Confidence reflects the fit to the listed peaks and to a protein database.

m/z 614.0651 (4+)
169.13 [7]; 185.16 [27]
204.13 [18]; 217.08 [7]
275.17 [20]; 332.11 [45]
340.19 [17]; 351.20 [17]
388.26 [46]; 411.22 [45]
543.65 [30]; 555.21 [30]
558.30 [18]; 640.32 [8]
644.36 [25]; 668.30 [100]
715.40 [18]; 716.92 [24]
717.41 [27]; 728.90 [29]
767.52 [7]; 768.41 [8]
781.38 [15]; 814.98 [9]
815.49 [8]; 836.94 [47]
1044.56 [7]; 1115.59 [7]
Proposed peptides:
- SHQSDLISEDILAYLAQHERK, 0.90
PTMs: none | Monoisotopic mass: 2452.2347 Da | Matched intensity: 50% | Backbone bonds with an ion: 7 of 20 | Source protein: Sulfate adenylyltransferase subunit 1 (cysNC, Q88NA8) | Organism: Pseudomonas putida | Neutral mass: 2452.231 Da
Ions assigned:
b6	668.30
y14++	836.94
int(SED)	332.11
b5	555.21
y12++	728.90
y9++	558.30
y5-H2O++	340.19
b7	781.38
y6	768.41
int(SE)	217.08
y8	1044.56
y9	1115.59

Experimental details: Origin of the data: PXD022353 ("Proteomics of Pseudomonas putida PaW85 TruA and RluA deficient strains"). Taxon: Pseudomonas putida KT2440. Recorded for this sample: strain: PaW85 (KT2440 isogenic); material: whole cells; genotype: wild type; medium: M9 glucose + casamino acids; time: mid-log phase. The sample was digested using trypsin. Instrument | LTQ Orbitrap XL.